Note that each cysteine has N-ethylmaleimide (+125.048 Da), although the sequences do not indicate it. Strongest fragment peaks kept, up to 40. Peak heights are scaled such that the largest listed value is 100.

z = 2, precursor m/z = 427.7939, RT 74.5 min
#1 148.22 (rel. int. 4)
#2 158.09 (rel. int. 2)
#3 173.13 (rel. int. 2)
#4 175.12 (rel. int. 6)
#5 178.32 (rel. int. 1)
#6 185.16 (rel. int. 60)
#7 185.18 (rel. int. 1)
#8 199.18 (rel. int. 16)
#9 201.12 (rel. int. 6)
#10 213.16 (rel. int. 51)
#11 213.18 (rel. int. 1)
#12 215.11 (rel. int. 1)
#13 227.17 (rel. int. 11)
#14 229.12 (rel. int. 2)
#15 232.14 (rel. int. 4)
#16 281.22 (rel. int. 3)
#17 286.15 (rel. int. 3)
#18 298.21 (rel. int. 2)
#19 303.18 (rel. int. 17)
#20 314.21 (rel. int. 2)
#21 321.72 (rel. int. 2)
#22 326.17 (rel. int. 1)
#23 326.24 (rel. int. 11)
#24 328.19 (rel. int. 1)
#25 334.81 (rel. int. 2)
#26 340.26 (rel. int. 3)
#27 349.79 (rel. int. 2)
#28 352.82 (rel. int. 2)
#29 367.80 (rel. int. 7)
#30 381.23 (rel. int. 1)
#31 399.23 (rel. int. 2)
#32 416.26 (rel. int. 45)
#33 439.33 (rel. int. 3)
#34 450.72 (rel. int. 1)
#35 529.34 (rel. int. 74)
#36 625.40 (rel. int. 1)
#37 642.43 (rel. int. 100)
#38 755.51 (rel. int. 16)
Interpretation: VLILLAGR
Confidence in the match: 99%
Modifications: none
Molecular formula: C40H75N11O9
Calculated mass: 853.5749 Da
Mass error: -2.0 ppm
Explained intensity: 92%
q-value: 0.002
Neutral mass: 853.573 Da
Termini: one end was not made by the enzyme
Order not fixed by the main ion series: none
Fragment matches:
#1 148.22 (rel. int. 4) unknown
#2 158.09 (rel. int. 2) y1-NH3
#3 173.13 (rel. int. 2) unknown
#4 175.12 (rel. int. 6) y1
#5 178.32 (rel. int. 1) unknown
#6 185.16 (rel. int. 60) a2
#7 185.18 (rel. int. 1) unknown
#8 199.18 (rel. int. 16) int. LI-CO
#9 201.12 (rel. int. 6) unknown
#10 213.16 (rel. int. 51) b2
#11 213.18 (rel. int. 1) unknown
#12 215.11 (rel. int. 1) y2-NH3
#13 227.17 (rel. int. 11) int. LI
#14 229.12 (rel. int. 2) unknown
#15 232.14 (rel. int. 4) y2
#16 281.22 (rel. int. 3) unknown
#17 286.15 (rel. int. 3) y3-NH3
#18 298.21 (rel. int. 2) int. LLA
#19 303.18 (rel. int. 17) y3
#20 314.21 (rel. int. 2) unknown
#21 321.72 (rel. int. 2) y6^2+
#22 326.17 (rel. int. 1) unknown
#23 326.24 (rel. int. 11) b3
#24 328.19 (rel. int. 1) unknown
#25 334.81 (rel. int. 2) unknown
#26 340.26 (rel. int. 3) int. LIL
#27 349.79 (rel. int. 2) unknown
#28 352.82 (rel. int. 2) unknown
#29 367.80 (rel. int. 7) unknown
#30 381.23 (rel. int. 1) unknown
#31 399.23 (rel. int. 2) y4-NH3
#32 416.26 (rel. int. 45) y4
#33 439.33 (rel. int. 3) b4
#34 450.72 (rel. int. 1) unknown
#35 529.34 (rel. int. 74) y5
#36 625.40 (rel. int. 1) y6-NH3
#37 642.43 (rel. int. 100) y6
#38 755.51 (rel. int. 16) y7

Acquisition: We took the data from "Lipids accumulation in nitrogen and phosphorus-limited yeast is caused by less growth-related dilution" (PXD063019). The study's record names Yarrowia lipolytica and Rhodotorula toruloides. Recorded for this sample: strain: IFO0880; material: cells; method: label-free data-dependent acquisition, Orbitrap Fusion Lumos. Digestion enzyme: trypsin. Precursors were fragmented using HCD.